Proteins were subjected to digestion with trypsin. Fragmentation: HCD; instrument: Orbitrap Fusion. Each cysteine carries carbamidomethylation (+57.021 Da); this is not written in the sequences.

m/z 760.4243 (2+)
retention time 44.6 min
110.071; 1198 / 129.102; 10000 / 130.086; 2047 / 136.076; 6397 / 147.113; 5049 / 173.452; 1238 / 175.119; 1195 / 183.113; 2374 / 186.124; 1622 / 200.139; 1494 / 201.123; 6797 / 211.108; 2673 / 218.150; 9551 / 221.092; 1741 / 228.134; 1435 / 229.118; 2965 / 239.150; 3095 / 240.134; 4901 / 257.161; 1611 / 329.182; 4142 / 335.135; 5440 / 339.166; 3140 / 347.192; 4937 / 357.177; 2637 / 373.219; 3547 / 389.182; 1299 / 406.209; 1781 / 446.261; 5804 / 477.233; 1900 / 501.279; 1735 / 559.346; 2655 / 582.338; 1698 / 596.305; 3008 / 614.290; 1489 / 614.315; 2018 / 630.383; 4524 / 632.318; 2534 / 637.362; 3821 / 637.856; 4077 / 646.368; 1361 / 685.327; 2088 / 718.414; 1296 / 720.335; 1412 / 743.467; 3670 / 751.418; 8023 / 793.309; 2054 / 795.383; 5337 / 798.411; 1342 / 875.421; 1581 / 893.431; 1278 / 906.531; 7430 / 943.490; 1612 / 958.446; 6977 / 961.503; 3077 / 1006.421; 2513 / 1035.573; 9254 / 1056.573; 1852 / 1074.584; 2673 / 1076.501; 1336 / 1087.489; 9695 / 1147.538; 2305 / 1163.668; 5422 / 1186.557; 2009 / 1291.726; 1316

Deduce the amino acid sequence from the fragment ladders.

With a charge of 2+, the precursor at m/z 760.4243 amounts to 1518.834 Da as a neutral molecule.

y ladder from the C-terminus, baseline water + proton = 19.018:
y1 147.113: +128.095 = K
y2 218.150: +71.037 = A
y3 347.192: +129.042 = E
y4 446.261: +99.069 = V
y5 559.346: +113.085 = L/I
y6 630.383: +71.037 = A
y7 743.467: +113.084 = L/I
y8 906.531: +163.064 = Y
y9 1035.573: +129.042 = E
y10 1163.668: +128.095 = K
y11 1291.726: +128.058 = Q
Last y -> MH+ (whole peptide): 228.12 = a gap consistent with D + L/I, or E + V

The b series is read from the N-terminus and starts from a proton (1.007):
b2 229.118: +228.111 = a gap consistent with D + L/I, or E + V, or M + P
b3 357.177: +128.059 = Q
b5 614.315: +257.138 = a gap consistent with E + K, or R + T
b ion 961.503: +347.188 = a gap, not read here
b ion 1074.584: +113.081 = L/I

From these steps alone: {228.111}QKEYLALVEAK. Any L could be I.

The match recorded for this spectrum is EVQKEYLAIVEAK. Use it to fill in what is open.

EV weighs 228.111, for the gap of 228.111.
The peptide's calculated mass is 1518.829 Da.

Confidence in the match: near certain
Ions assigned: y1-H2O = 129.102; y1-NH3 = 130.086; imm Y = 136.076; y1 = 147.113; y2-H2O = 200.139; a2 = 201.123; b2-H2O = 211.108; y2 = 218.150; internal VQ = 228.134; b2 = 229.118; internal QK = 257.161; a3 = 329.182; b3-H2O = 339.166; y3 = 347.192; b3 = 357.177; y4 = 446.261; internal EYLA = 477.233; y5 = 559.346; y10 2+ = 582.338; b5-H2O = 596.305; b5 = 614.315; y6 = 630.383; y11-H2O 2+ = 637.362; y11-NH3 2+ = 637.856; y11 2+ = 646.368; y7 = 743.467; p-H2O 2+ = 751.418; y8 = 906.531; b8-H2O = 943.490; b8 = 961.503; y9 = 1035.573; b9-H2O = 1056.573; b9 = 1074.584; y10 = 1163.668; y11 = 1291.726